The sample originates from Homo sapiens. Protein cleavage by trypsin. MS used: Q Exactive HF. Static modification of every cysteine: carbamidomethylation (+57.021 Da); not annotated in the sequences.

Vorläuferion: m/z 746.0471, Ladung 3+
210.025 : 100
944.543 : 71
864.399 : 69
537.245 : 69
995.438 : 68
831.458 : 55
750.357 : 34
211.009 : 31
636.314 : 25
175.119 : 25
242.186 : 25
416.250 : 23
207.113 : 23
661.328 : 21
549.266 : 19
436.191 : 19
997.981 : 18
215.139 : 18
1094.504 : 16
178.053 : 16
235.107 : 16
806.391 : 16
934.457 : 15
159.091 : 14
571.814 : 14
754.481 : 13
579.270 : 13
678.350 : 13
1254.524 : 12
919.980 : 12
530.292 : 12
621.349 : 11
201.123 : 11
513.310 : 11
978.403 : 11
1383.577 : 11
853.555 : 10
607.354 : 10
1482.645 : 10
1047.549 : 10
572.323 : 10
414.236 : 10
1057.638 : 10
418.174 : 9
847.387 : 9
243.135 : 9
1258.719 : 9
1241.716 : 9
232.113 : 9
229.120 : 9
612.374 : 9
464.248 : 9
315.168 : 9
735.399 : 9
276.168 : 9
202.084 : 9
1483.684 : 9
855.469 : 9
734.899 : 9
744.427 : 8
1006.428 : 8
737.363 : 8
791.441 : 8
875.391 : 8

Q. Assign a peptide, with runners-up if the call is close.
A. {"LKDGKLVVECVMNNVTCTR": 0.99}

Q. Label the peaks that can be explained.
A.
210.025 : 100 ?
944.543 : 71 ?
864.399 : 69 y7
537.245 : 69 y4
995.438 : 68 y8
831.458 : 55 ?
750.357 : 34 y6
211.009 : 31 ?
636.314 : 25 y5
175.119 : 25 y1
242.186 : 25 b2
416.250 : 23 ?
207.113 : 23 ?
661.328 : 21 ?
549.266 : 19 ?
436.191 : 19 y3
997.981 : 18 y17^2
215.139 : 18 ?
1094.504 : 16 y9
178.053 : 16 ?
235.107 : 16 ?
806.391 : 16 ?
934.457 : 15 ?
159.091 : 14 ?
571.814 : 14 b10^2
754.481 : 13 b7
579.270 : 13 ?
678.350 : 13 b12-NH3^2
1254.524 : 12 y10
919.980 : 12 ?
530.292 : 12 ?
621.349 : 11 b11^2
201.123 : 11 VT internal
513.310 : 11 ?
978.403 : 11 y8-NH3
1383.577 : 11 y11
853.555 : 10 b8
607.354 : 10 ?
1482.645 : 10 y12
1047.549 : 10 ?
572.323 : 10 ?
414.236 : 10 b4
1057.638 : 10 ?
418.174 : 9 ?
847.387 : 9 ?
243.135 : 9 ?
1258.719 : 9 ?
1241.716 : 9 ?
232.113 : 9 ?
229.120 : 9 VE internal
612.374 : 9 ?
464.248 : 9 ?
315.168 : 9 NVT internal
735.399 : 9 ?
276.168 : 9 y2
202.084 : 9 ?
1483.684 : 9 ?
855.469 : 9 ?
734.899 : 9 ?
744.427 : 8 ?
1006.428 : 8 ?
737.363 : 8 ?
791.441 : 8 ?
875.391 : 8 ?
Further peaks fit a co-eluting peptide: SFSNIISTLNPTAK (2+), giving b2 235.107, y4 416.250, y5 530.292, b5 549.266, y7 744.427, y8 831.458, y9 944.543